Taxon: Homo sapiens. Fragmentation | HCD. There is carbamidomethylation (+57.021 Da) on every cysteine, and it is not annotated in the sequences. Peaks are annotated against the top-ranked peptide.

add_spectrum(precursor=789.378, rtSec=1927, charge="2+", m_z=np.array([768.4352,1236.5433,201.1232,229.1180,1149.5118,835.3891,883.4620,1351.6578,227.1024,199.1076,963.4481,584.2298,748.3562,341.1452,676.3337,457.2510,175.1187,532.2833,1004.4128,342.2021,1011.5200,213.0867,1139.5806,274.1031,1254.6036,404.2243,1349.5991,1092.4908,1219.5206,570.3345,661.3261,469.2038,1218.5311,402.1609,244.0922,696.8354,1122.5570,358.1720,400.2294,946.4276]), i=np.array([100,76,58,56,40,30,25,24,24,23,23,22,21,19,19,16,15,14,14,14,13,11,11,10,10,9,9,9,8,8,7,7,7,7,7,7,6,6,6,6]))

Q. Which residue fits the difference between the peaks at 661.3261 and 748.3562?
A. Observed difference: 87.0301. Matching residue: serine (S). Residue mass: 87.0320.

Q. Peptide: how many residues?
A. Peptide length = 14 residues.

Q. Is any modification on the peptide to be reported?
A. No, nothing to report.

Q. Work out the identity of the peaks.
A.
175.1187: y1 +R
404.2243: y3 +TQ
532.2833: y4 +Q
661.3261: y5 +E
748.3562: y6 +S
835.3891: y7 +S
963.4481: y8 +Q
1092.4908: y9 +E
1149.5118: y10 +G
1236.5433: y11 +S
229.1180: b2 +DL
342.2021: b3 +I
946.4276: y8-NH3
1218.5311: y11-H2O
1219.5206: y11-NH3
201.1232: a2
274.1031: int(SGE)
358.1720: int(QTQ)
402.1609: int(SGEQ)

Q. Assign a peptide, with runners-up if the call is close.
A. DLISGEQSSEQTQR
Probability: 90%

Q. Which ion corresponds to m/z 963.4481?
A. m/z 963.4481 represents y8, namely the last 8 residues (QSSEQTQR), charge 1+.

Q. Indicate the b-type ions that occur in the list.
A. b2 and b3.

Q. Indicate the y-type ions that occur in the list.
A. y1, y3, y4, y5, y6, y7, y8, y9, y10 and y11.

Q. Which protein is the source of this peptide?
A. Zinc finger protein 770 (ZNF770, Q6IQ21), residues 370 to 383.